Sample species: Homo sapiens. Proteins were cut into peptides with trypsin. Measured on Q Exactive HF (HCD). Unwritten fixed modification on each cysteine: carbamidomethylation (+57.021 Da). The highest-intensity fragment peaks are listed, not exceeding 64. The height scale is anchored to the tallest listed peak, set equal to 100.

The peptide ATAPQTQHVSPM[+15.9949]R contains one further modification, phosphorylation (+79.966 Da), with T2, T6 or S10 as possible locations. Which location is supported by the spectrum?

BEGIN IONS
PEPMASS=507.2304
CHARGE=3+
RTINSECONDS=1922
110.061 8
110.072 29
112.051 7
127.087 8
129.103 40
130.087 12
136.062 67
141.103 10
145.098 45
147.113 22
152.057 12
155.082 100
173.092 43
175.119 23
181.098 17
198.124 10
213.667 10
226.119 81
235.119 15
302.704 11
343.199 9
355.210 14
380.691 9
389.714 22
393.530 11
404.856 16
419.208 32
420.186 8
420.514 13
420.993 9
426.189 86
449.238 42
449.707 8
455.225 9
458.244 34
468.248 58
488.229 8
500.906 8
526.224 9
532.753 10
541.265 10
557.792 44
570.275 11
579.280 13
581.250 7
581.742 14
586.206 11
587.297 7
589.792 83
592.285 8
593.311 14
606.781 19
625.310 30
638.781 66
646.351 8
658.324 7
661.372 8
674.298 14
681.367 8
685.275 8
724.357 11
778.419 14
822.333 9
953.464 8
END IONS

The modification resides on S10; written in full, ATAPQTQHVS[+79.9663]PM[+15.9949]R. Fits S10, not T6: y4 at 586.206, y5 at 685.275 and y6 at 822.333. The site that agrees with b2 at 173.092, y10²⁺ at 638.781 and y11²⁺ at 674.298 is S10 and not T2.

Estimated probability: 0.99
Peak labels: 110.072 (immonium H), 145.098 (a2), 155.082 (b2-H2O), 173.092 (b2), 175.119 (y1), 226.119 (b3-H2O), 355.210 (y3-CH4SO), 419.208 (y3), 426.189 (y10³⁺), 455.225 (PQTQ internal), 488.229 (y4-H3PO4), 526.224 (y8²⁺), 541.265 (y9-H3PO4²⁺), 581.250 (y9-H2O²⁺), 581.742 (y9-NH3²⁺), 586.206 (y4), 587.297 (y5-H3PO4), 589.792 (y10-H3PO4²⁺), 592.285 (PQTQH internal), 606.781 (y10-CH4SO²⁺), 625.310 (y11-H3PO4²⁺), 638.781 (y10²⁺), 674.298 (y11²⁺), 685.275 (y5), 724.357 (y6-H3PO4), 822.333 (y6), 953.464 (y8-H3PO4)